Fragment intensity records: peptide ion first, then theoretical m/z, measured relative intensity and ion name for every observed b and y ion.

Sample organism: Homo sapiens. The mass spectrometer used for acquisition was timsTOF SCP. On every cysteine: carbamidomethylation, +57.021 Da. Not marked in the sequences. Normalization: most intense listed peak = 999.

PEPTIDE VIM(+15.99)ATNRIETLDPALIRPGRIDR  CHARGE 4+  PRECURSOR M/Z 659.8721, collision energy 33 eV
> 1145.598 579 b10
> 861.487 344 y15^2+
> 802.424 999 b7
> 796.965 823 y14^2+
> 687.358 84 b12^2+
> 632.386 848 y11^2+
> 522.779 722 b9^2+
> 360.195 672 b3
> 290.146 437 y2

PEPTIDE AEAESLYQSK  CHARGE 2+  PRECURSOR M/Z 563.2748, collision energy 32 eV
> 1054.505 208 y9
> 925.463 782 y8
> 892.405 125 b8
> 854.425 591 y7
> 764.346 329 b7
> 725.383 999 y6
> 638.351 445 y5
> 601.283 458 b6
> 525.267 949 y4
> 488.199 229 b5
> 401.167 283 b4
> 362.203 637 y3
> 272.124 445 b3
> 234.145 437 y2

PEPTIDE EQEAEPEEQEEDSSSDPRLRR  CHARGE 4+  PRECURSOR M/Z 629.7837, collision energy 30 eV
> 852.401 755 y14^2+
> 723.850 577 y12^2+
> 684.284 535 b6
> 659.329 738 y11^2+
> 594.808 511 y10^2+
> 587.231 494 b5
> 349.233 999 y5^2+
> 258.108 446 b2

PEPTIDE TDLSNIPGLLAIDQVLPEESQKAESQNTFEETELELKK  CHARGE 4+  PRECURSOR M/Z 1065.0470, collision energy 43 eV
> 1024.567 814 b10
> 860.509 443 y7
> 740.880 403 y12^2+
> 644.325 677 b6
> 531.241 854 b5
> 417.198 725 b4
> 217.082 999 b2

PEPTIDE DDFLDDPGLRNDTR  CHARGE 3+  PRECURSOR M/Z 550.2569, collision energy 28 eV
> 709.855 399 y12^2+
> 636.321 465 y11^2+
> 579.779 356 y10^2+
> 522.265 171 y9^2+
> 505.237 119 y4
> 491.214 30 b4
> 464.752 999 y8^2+
> 378.130 260 b3
> 276.167 168 y2
> 231.061 280 b2

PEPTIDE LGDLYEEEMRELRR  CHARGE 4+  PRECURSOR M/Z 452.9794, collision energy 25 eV
> 1236.557 235 b10
> 762.385 314 y11^2+
> 705.843 538 y10^2+
> 624.312 999 y9^2+
> 562.287 267 b5
> 559.790 541 y8^2+
> 495.269 80 y7^2+
> 444.304 454 y3
> 430.748 597 y6^2+
> 286.140 318 b3
> 222.656 235 y3^2+

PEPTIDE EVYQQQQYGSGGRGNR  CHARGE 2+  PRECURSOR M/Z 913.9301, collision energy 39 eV
> 776.357 875 b6
> 760.381 847 y8
> 648.299 533 b5
> 559.306 999 y5
> 392.182 714 b3

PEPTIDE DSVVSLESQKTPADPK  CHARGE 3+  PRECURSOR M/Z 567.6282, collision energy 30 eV
> 1100.558 207 y10
> 971.516 207 y9
> 756.425 266 y7
> 749.909 305 y14^2+
> 730.362 492 b7
> 700.375 999 y13^2+
> 650.841 526 y12^2+
> 628.330 246 y6
> 607.325 546 y11^2+
> 550.783 93 y10^2+
> 527.282 477 y5
> 488.235 394 b5
> 430.230 374 y4
> 401.203 900 b4
> 359.193 399 y3
> 302.135 561 b3
> 244.166 881 y2

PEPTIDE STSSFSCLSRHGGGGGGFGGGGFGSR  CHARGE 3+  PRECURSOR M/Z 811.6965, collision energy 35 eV
> 1183.524 808 y15
> 1173.525 489 y25^2+
> 1123.001 819 y24^2+
> 1079.485 510 y23^2+
> 1035.969 967 y22^2+
> 962.435 595 y21^2+
> 955.438 903 y11
> 918.919 691 y20^2+
> 898.892 106 b19^2+
> 841.395 500 y9
> 694.327 266 y8
> 654.294 999 b12^2+
> 637.305 935 y7
> 363.151 542 b4

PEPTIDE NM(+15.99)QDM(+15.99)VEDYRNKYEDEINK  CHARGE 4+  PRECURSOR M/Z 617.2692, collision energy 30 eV
> 995.344 852 b8
> 981.449 522 y15^2+
> 910.415 623 y7
> 858.397 990 y13^2+
> 747.352 449 y6
> 736.362 834 y11^2+
> 652.207 623 b5
> 618.309 559 y5
> 576.780 770 y9^2+
> 519.759 999 y8^2+
> 505.171 760 b4
> 503.282 504 y4
> 455.711 917 y7^2+
> 261.156 898 y2

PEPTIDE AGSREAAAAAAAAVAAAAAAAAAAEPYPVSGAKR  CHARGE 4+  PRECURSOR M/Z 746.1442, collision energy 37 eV
> 1174.621 119 y11
> 1069.538 462 b13
> 974.542 406 y9
> 836.444 624 y18^2+
> 785.390 568 b9
> 714.426 649 y7
> 584.807 537 b14^2+
> 535.273 999 b13^2+
> 518.305 393 y5
> 501.242 275 b5
> 499.754 606 b12^2+
> 464.236 637 b11^2+
> 428.717 724 b10^2+

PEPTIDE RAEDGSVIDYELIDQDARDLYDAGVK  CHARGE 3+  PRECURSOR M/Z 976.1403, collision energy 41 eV
> 1106.542 353 y19^2+
> 943.448 246 b9
> 828.421 77 b8
> 675.836 999 y12^2+
> 616.269 384 b6
> 554.293 615 y10^2+
> 472.215 346 b4
> 374.240 692 y4
> 303.203 546 y3

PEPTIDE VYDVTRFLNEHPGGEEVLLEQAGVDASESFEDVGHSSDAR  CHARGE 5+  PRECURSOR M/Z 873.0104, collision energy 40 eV
> 1277.632 326 b23^2+
> 1149.574 440 b20^2+
> 1096.970 573 y21^2+
> 1085.052 873 b19^2+
> 1072.465 300 y10
> 1032.449 446 y20^2+
> 1028.510 440 b18^2+
> 971.968 539 b17^2+
> 968.419 972 y19^2+
> 943.423 619 y9
> 932.901 673 y18^2+
> 922.434 606 b16^2+
> 904.390 519 y17^2+
> 854.856 613 y16^2+
> 828.396 546 y8
> 797.342 913 y15^2+
> 793.392 413 b14^2+
> 761.824 673 y14^2+
> 729.327 799 y7
> 718.308 593 y13^2+
> 672.306 353 y6
> 653.787 440 y12^2+
> 536.736 766 y10^2+
> 535.247 999 y5
> 448.215 513 y4
> 361.183 679 y3
> 246.156 546 y2